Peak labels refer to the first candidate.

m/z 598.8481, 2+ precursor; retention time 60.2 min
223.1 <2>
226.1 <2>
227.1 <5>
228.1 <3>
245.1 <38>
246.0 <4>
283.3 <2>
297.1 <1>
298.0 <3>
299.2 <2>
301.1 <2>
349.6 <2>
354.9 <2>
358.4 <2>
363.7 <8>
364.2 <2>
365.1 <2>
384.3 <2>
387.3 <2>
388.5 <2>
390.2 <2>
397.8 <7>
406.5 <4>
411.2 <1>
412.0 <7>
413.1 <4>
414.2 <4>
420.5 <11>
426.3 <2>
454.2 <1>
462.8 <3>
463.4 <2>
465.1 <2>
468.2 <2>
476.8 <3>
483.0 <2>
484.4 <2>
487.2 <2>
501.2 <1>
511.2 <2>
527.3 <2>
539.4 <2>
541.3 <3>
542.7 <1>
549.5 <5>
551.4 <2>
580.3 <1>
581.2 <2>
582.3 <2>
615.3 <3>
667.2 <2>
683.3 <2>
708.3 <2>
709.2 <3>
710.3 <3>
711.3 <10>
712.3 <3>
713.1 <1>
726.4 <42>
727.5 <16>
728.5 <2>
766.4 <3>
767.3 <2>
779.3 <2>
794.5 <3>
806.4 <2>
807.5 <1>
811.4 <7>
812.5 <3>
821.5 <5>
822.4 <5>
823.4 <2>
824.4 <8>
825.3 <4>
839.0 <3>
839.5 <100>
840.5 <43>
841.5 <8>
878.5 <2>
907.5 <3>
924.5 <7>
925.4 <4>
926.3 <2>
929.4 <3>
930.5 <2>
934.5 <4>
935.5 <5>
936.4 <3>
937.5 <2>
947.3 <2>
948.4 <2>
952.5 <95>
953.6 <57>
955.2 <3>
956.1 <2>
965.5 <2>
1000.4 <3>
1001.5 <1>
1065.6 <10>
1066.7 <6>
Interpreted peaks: {"245.1": "y2 +IL", "358.4": "y3 +I", "426.3": "b4", "541.3": "b5 +D", "726.4": "b7 +GQ", "839.5": "b8 +L", "420.5": "b8++", "952.5": "b9 +I", "1065.6": "b10 +I", "227.1": "y2-H2O", "581.2": "b6-NH3", "708.3": "b7-H2O", "821.5": "b8-H2O", "822.4": "b8-NH3", "934.5": "b9-H2O", "935.5": "b9-NH3", "811.4": "a8", "924.5": "a9", "727.5": "b7 iso1", "823.4": "b8-NH3 iso1", "840.5": "b8 iso1", "936.4": "b9-NH3 iso1", "953.6": "b9 iso1", "1066.7": "b10 iso1"}
Sequence: KPAEDGQLIIL
P(correct): 0.99
Other possibilities: none
Modified residues: none | Chemical formula: C54H93N13O17 | Error: +0.3 ppm | Matched intensity: 70% | Bonds covered: 6 of 10 | Neutral mass: 1195.682 Da | Cleavage: one end was not made by the enzyme | Order not shown by the fragments: K1-E4, G6-Q7

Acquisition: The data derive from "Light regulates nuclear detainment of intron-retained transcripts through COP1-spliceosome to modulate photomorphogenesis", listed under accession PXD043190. The sample was prepared from Arabidopsis thaliana. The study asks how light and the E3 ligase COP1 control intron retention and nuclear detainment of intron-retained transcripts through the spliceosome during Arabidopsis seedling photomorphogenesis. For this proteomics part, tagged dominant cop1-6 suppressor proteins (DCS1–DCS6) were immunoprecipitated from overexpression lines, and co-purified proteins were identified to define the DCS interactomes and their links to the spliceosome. Conditions of this sample: genotype: DCS5 overexpression (YFP tag); treatment: immunoprecipitation bait DCS5 (YFP tag). Protease: trypsin. Precursors were fragmented using HCD; instrument: Orbitrap Fusion. MS2 resolution: low (0.5 m/z tolerance).